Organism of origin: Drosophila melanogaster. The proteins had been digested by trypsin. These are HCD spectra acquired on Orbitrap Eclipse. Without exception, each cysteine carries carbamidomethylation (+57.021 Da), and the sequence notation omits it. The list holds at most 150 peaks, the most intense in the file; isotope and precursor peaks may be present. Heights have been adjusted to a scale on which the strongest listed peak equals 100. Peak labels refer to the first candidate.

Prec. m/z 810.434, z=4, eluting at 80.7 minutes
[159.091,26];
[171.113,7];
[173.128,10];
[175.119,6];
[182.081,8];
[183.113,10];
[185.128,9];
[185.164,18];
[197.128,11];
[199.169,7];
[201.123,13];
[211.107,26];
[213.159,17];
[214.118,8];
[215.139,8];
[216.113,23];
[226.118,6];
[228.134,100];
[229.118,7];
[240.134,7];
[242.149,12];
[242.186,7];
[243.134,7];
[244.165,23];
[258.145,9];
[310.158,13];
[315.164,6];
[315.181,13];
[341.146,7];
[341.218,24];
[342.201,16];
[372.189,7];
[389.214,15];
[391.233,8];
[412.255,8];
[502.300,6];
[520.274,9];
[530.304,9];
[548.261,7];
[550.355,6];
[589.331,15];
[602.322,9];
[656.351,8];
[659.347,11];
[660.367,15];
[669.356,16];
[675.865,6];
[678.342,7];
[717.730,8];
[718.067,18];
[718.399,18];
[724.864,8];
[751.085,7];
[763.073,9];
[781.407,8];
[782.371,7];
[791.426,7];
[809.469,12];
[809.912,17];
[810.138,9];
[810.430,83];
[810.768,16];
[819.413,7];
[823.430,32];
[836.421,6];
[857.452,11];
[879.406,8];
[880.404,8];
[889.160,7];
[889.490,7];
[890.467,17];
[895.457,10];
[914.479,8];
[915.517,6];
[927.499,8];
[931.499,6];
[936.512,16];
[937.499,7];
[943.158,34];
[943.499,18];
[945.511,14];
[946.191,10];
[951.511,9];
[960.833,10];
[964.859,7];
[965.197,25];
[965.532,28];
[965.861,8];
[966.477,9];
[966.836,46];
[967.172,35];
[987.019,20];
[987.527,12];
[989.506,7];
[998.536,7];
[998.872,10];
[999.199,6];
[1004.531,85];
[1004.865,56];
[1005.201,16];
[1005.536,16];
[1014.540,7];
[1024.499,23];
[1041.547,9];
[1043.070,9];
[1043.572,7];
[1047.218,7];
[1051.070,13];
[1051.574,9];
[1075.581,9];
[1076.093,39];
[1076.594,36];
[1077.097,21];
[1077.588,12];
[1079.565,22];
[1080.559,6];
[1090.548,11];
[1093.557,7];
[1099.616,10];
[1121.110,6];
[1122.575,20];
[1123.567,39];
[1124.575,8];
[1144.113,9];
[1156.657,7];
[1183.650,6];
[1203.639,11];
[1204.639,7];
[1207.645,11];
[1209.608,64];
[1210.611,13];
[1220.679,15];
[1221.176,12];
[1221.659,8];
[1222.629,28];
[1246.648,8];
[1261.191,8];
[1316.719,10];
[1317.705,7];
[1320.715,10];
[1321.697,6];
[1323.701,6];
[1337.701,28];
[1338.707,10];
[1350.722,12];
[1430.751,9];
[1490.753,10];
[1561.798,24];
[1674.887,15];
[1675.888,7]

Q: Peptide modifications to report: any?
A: No, there is none to report.

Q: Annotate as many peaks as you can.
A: 389.214: y3; 502.300: y4; 589.331: y5; 660.367: y6; 823.430: y7; 936.512: y8; 1122.575: y10; 1209.608: y11; 1337.701: y12; 669.356: y12²⁺; 791.426: y14²⁺; 1121.110: y19²⁺; 857.452: y22³⁺; 890.467: y23³⁺; 943.158: y25³⁺; 966.836: y26³⁺; 1004.531: y27³⁺; 1047.218: y28³⁺; 228.134: b2; 341.218: b3; 412.255: b4; 659.347: b12²⁺; 1430.751: b13; 951.511: b17²⁺; 258.145: y2-NH3; 372.189: y3-NH3; 1561.798: y28-NH3²⁺; 211.107: b2-NH3; 781.407: b8-NH3; 810.430: prec⁴⁺; 171.113: internal AV; 173.128: internal SI-CO; 183.113: internal SI-H2O; 185.128: internal LA; 201.123: internal SI; 215.139: internal EI-CO; 229.118: internal VE; 242.149: internal QL; 242.186: internal IK; 243.134: internal EI; 315.164: internal SIN; 943.499: y25³⁺ M+1; 967.172: y26³⁺ M+1; 1004.865: y27³⁺ M+1; 1005.201: y27³⁺ M+2; 1005.536: y27³⁺ M+3; 1210.611: y11 M+1; 1338.707: y12 M+1

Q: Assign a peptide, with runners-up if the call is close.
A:
#1 VQLASAVEAERYILNMIKSGEIYASINQK [0.99]
Likely also present: AAWKAQYFIKVVELFDEFPK/3 at m/z 810.44, with 244.165: y2; 391.233: y3; 520.274: y4; 656.351: b6; 782.371: y6; 819.413: b7; 895.457: y7; 966.477: b8; 1024.499: y8; 1079.565: b9; 1123.567: y9; 1222.629: y10; 1350.722: y11